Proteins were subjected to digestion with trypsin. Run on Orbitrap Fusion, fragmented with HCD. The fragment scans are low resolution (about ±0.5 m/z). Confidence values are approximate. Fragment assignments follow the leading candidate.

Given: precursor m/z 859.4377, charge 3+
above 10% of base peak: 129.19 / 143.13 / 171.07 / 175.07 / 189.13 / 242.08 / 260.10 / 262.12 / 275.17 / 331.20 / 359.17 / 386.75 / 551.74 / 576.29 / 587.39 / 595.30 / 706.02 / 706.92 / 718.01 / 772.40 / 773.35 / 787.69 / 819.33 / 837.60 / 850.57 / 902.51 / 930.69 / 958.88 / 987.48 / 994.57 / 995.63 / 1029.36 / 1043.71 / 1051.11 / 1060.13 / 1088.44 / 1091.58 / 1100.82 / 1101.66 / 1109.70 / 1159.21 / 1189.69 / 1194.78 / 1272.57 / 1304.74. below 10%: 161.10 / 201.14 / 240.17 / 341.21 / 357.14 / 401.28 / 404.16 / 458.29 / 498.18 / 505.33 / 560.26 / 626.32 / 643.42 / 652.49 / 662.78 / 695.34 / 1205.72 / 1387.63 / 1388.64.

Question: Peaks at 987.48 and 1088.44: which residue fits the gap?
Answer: Delta = 100.96; match: threonine (T) (residue mass 101.05).

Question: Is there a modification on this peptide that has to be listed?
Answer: No.

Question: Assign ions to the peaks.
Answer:
* 275.17 = y2 +KK
* 404.16 = y3 +E
* 505.33 = y4 +T
* 576.29 = y5 +A
* 772.40 = y7 +PV
* 386.75 = y7++
* 987.48 = y9 +SQ
* 1088.44 = y10 +T
* 1189.69 = y11 +T
* 595.30 = y11++
* 1304.74 = y12 +D
* 1060.13 = y19++
* 1109.70 = y20++ +V
* 1159.21 = y21++ +V
* 1194.78 = y22++ +A
* 189.13 = b2 +TS
* 260.10 = b3 +A
* 359.17 = b4 +V
* 458.29 = b5 +V
* 551.74 = b10++
* 1272.57 = b12 +AV
* 1387.63 = b13 +D
* 1051.11 = y19-H2O++
* 171.07 = b2-H2O
* 242.08 = b3-H2O
* 341.21 = b4-H2O
* 161.10 = a2
* 331.20 = a4
* 773.35 = y7 isotope
* 1388.64 = b13 isotope

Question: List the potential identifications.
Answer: {"TSAVVEETREAVDTTSQPVATEKK": "99%"}

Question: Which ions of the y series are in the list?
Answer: y2, y3, y4, y5, y7, y9, y10, y11, y12, y19, y20, y21 and y22.

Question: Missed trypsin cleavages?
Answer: The count is 2, after R9 and K23.

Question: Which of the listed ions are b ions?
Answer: b2, b3, b4, b5, b10, b12 and b13.